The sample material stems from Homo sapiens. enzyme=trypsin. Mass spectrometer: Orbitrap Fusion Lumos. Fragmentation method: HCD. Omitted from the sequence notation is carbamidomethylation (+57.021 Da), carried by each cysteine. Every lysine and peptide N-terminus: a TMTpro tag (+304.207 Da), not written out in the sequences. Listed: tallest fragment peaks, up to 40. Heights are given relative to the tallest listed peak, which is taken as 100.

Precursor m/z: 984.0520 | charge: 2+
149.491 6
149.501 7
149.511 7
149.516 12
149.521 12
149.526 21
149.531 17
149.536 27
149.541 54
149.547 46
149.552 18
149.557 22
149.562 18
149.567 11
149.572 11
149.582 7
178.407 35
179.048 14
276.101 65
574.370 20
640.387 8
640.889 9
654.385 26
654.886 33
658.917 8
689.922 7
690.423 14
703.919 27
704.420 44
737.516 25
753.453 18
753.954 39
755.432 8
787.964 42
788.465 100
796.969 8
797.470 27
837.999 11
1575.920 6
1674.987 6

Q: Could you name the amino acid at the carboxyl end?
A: It is cysteine (C).

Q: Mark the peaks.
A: y1 179.05 | y2 276.10 | b1 737.52 | b6^2 654.39 | b7^2 703.92 | b8^2 753.45 | b9^2 796.97 | b9-H2O^2 787.96 | b10-NH3 1674.99 | b6^2+i 654.89 | b7^2+i 704.42

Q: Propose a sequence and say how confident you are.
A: KPVVDCVVSVPC
Confidence: secure

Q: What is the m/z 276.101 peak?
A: The peak at m/z 276.101 is assigned to y2, which represents the last 2 residues (PC), charge 1+.

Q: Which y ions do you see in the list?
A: y1 and y2.